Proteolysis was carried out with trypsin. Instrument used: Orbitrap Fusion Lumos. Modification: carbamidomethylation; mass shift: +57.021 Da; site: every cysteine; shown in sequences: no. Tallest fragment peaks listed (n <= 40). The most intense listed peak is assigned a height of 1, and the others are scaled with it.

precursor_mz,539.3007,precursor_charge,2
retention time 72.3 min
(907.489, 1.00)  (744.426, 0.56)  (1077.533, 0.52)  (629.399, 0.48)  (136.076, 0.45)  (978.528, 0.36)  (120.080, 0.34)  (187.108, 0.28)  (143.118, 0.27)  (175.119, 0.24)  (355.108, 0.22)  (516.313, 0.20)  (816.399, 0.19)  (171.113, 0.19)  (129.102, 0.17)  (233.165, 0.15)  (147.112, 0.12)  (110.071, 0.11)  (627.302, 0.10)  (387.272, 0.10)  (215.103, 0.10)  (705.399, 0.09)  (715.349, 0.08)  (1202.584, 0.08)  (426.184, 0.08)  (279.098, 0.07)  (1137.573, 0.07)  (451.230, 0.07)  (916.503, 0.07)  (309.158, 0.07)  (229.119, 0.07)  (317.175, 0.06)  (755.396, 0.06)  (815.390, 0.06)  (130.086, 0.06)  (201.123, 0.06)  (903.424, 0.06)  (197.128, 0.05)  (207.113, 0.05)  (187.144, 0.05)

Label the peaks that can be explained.
175.119: y1 +R, 387.272: y3 +VI, 516.313: y4 +E, 629.399: y5 +L, 744.426: y6 +D, 907.489: y7 +Y, 978.528: y8 +A, 171.113: b2 +VA, 143.118: a2, 201.123: int DL-CO, 229.119: int DL, 279.098: int YD, 136.076: imm. Y

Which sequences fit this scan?
VAYDLEVIR
Probability: 99%

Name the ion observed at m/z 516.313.
It is y4 at m/z 516.313: the last 4 residues (EVIR), charge 1+.